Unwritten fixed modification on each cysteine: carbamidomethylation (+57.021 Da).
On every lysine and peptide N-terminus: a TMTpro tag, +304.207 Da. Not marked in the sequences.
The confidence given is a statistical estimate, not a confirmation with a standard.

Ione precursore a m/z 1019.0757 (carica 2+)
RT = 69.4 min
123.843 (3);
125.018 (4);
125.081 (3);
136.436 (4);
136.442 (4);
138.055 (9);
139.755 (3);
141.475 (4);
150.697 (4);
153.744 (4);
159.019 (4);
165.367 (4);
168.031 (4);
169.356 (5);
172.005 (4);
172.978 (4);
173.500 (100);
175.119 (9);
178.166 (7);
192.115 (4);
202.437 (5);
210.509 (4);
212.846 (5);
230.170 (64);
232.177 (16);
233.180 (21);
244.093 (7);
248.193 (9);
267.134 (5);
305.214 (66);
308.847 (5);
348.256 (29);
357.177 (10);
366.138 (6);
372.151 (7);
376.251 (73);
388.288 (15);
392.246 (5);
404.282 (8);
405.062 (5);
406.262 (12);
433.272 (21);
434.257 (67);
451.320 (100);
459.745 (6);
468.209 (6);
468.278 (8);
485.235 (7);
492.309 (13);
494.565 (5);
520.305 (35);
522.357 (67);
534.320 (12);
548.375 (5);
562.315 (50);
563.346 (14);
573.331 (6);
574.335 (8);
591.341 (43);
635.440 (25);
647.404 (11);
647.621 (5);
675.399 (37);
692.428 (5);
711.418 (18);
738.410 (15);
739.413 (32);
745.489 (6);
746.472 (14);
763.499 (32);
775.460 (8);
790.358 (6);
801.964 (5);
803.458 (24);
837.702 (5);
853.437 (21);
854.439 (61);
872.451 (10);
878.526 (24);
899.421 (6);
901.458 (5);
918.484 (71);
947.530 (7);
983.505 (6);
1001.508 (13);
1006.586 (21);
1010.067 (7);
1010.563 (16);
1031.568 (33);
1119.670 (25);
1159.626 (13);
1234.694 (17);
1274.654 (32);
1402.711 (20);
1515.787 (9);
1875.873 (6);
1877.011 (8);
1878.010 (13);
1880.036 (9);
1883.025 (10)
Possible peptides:
1) EQLQDLQDQIAK (0.99)
PTMs: only the fixed ones | Monoisotopic mass: 2036.1399 Da | Mass error: -1.5 ppm | Cleavages seen: 11 of 11 | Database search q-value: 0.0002 | Protein match: Golgin subfamily A member 5 (Golga5, Q3ZU82) | Location: 509-520 | Organism: Rattus norvegicus
Fragment assignments: 244.09 = int. QD | 305.21 = intact tag | 357.18 = int. LQD | 372.15 = int. QDQ | 406.26 = a(1) | 434.26 = b(1) | 451.32 = y(1) | 485.24 = int. QLQD | 522.36 = y(2) | 534.32 = a(2) | 562.32 = b(2) | 635.44 = y(3) | 647.40 = a(3) | 675.40 = b(3) | 745.49 = y(4)-H2O | 746.47 = y(4)-NH3 | 763.50 = y(4) | 775.46 = a(4) | 803.46 = b(4) | 878.53 = y(5) | 901.46 = b(5)-NH3 | 918.48 = b(5) | 1006.59 = y(6) | 1010.07 = parent-H2O 2+ | 1010.56 = parent-NH3 2+ | 1031.57 = b(6) | 1119.67 = y(7) | 1159.63 = b(7) | 1234.69 = y(8) | 1274.65 = b(8) | 1402.71 = b(9) | 1515.79 = b(10)

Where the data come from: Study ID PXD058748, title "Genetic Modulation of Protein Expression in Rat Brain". The sample was obtained from Rattus norvegicus. Sample conditions: material: whole brain. The proteins were cleaved with trypsin. Instrument = Orbitrap Fusion; fragmentation = HCD.